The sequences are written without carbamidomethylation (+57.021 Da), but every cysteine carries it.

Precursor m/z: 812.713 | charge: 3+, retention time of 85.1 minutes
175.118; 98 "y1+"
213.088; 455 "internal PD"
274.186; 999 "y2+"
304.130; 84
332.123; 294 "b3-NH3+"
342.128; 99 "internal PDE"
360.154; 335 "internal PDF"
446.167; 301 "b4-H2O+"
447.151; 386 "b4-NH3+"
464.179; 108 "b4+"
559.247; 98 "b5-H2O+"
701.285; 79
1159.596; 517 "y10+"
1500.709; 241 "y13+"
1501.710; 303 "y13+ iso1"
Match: QGYDIPDFPDEPSSLEEKDVR
Certainty: probable
Other possibilities: none
PTMs: none | Chemical formula: C106H158N26O40 | Share of listed intensity explained: 96% | Bond coverage: 5 of 20 | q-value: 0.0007 | Measured neutral mass: 2435.117 Da | Residues the ladder does not order: Q1-D4, I5-F8, P9-E11, P12-D19

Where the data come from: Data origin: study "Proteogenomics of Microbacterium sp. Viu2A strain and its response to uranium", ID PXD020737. The sample under study is from Microbacterium sp. The sample: strain: Viu2A. The peptides come from proteins digested with trypsin. The instrument used was Q Exactive HF.